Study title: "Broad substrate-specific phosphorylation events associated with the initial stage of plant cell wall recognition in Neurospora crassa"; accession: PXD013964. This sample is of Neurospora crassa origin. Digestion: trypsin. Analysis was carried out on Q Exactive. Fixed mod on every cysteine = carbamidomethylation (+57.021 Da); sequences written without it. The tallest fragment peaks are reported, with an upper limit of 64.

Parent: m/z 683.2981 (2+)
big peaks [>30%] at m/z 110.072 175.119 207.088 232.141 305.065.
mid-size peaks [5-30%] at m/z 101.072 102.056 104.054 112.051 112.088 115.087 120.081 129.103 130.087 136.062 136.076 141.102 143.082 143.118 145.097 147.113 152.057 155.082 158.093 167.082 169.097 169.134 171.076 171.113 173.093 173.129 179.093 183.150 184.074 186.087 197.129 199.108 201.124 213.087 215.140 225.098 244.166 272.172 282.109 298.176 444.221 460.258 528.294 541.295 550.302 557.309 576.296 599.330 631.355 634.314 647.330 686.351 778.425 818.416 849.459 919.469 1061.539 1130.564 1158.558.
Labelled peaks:
y1 +R	175.119
y6	631.355
y7 +F	778.425
y8 +A	849.459
y10 +PD	1061.539
b2 +HS[Phospho]	305.065
y1-NH3	158.093
y11-H3PO4	1130.564
b2-H3PO4	207.088
precursor-H3PO4²⁺	634.314
internal-LS-CO	173.129
internal-AN	186.087
internal-LS	201.124
internal-PD	213.087
immonium H	110.072
immonium R-NH3	112.088
immonium F	120.081
Peptide candidates:
1) HS[Phospho]PDAFANLSAR [99%]
Modified residues: phosphorylation on S2
Precursor error: -4.2 ppm
Explained intensity: 45%
Backbone bonds with an ion: 5 of 11
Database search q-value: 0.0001
Protein: UBA domain-containing protein 3 (NCU01150, Q1K754)
Species: Neurospora crassa
Order not shown by the fragments: H1-S2, P3-D4, A7-A11